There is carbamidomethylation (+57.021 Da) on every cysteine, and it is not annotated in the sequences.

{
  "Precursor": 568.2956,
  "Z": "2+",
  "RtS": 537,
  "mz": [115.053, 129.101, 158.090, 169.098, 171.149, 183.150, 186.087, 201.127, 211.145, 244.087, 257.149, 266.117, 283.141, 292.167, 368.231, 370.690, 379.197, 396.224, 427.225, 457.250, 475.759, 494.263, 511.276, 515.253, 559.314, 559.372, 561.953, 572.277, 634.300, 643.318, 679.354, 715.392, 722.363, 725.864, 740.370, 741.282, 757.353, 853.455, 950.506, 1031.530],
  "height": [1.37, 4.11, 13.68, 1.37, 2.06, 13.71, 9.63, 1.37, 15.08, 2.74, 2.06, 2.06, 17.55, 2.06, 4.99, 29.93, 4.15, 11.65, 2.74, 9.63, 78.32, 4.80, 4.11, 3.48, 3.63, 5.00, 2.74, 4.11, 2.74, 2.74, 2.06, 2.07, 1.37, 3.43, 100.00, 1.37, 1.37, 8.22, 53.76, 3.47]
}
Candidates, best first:
1. NAPLPADGPGAR: 99%
PTMs: none; Mass error: -1.3 ppm; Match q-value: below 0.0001; Observed mass: 1134.577 Da
Interpreted peaks: 740.370 y8; 475.759 y10++; 950.506 y10; 370.690 y8++; 283.141 b3; 211.145 internal-PL; 183.150 internal-PL-CO; 158.090 a2; 396.224 b4; 186.087 b2; 457.250 y5; 853.455 y9; 368.231 a4; 494.263 internal-PLPAD; 379.197 b4-NH3; 572.277 y6; 511.276 y11++; 427.225 y9++; 643.318 y7; 266.117 b3-NH3; 169.098 internal-AP; 722.363 y8-H2O

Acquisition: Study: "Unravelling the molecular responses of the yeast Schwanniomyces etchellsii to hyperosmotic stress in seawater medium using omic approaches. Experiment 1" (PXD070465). Protease: trypsin. Data were collected on TripleTOF 6600+.